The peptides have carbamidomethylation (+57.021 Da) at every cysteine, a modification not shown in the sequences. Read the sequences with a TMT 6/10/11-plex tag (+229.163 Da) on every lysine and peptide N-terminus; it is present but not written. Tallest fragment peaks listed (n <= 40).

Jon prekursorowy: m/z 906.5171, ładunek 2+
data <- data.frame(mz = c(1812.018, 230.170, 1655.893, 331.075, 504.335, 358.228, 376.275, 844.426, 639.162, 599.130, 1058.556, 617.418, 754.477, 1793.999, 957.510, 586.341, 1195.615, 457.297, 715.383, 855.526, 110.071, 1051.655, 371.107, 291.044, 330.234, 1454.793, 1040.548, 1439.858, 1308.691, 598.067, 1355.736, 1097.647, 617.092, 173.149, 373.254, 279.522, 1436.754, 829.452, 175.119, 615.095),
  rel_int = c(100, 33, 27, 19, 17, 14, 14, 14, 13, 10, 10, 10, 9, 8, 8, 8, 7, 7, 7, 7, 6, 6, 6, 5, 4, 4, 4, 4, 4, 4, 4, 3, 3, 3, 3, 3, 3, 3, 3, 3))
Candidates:
1. QVEEELTHLQK 99%
Intensity explained: 71% | Taxon: Homo sapiens | Order not fixed by the main ion series: none
Fragment matches: imm. H (110.071), tag ion (230.170), a(1) (330.234), b(1) (358.228), y(1) (376.275), b(2) (457.297), y(2) (504.335), b(3) (586.341), y(3) (617.418), b(4) (715.383), y(4) (754.477), b(5) (844.426), y(5) (855.526), b(6) (957.510), b(7)-H2O (1040.548), b(7) (1058.556), y(7) (1097.647), b(8) (1195.615), b(9) (1308.691), y(9) (1355.736), b(10) (1436.754), y(10) (1454.793), precursor (1812.018)

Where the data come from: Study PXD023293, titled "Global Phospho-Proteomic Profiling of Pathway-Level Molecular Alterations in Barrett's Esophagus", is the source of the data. The specimen is from Homo sapiens. Experimental condition: material: esophageal biopsy; multiplexed: Barrett's esophagus, paired adjacent normal and non-Barrett's control biopsies. enzyme=trypsin. Run on Q Exactive HF-X. Processing: isotope clusters collapsed and converted to charge 1; other peaks left as measured.